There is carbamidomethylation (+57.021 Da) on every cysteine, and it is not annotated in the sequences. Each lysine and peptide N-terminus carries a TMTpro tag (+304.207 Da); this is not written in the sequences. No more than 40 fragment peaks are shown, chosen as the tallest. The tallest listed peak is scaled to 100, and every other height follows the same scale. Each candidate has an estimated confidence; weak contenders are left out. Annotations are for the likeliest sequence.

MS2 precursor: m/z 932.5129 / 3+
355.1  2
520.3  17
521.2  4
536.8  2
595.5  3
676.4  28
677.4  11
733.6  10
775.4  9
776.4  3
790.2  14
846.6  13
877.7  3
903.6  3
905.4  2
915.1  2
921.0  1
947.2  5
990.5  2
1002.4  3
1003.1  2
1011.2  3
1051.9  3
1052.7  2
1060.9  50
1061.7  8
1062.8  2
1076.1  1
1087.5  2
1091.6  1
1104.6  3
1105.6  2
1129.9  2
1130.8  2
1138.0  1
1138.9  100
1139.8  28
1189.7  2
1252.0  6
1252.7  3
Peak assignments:
- b(18)++, 1138.9
- b(17)++, 1060.9
- y(5), 676.4
- y(4), 520.3
- b(12)++, 790.2
- b(13)++, 846.6
- y(5) isotope, 677.4
- b(11)++, 733.6
- y(6), 775.4
- b(20)++, 1252.0
- y(4) isotope, 521.2
- b(9)++, 595.5
- y(6) isotope, 776.4
- b(17)-H2O++, 1051.9
- y(9), 1104.6
- b(16)++, 1011.2
- y(8), 990.5
- y(9) isotope, 1105.6
- y(9)-NH3, 1087.5
- b(9), 1189.7
Assignment: NIGLSDSVVYLLINSQVRPEQF - 90%
Modifications: only the fixed ones
Formula: C120[13C]7H204N30[15N]2O38
Mass error: -0.8 ppm
Bonds covered: 9 of 21
Source protein: Retinal-specific phospholipid-transporting ATPase ABCA4 (ABCA4, P78363)
Protein positions: 170-191
Protein's organism: Homo sapiens
Measured neutral mass: 2794.517 Da
Order taken from the database: N1-V9, Y10-L11, S15-Q16, P19-E20, Q21-F22

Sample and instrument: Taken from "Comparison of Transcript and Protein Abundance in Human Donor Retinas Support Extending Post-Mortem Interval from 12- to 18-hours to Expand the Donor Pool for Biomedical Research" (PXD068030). The sample is from Homo sapiens. The sample: material: retina (macular punch inferior to fovea); mixed in multiplex: post-mortem interval 12 h and 18 h, 7 donors; fraction: high pH fraction 33% acetonitrile. Proteins were subjected to digestion with trypsin. Spectra from Orbitrap Eclipse, fragmentation method CID. The fragment scans are low resolution (about ±0.5 m/z).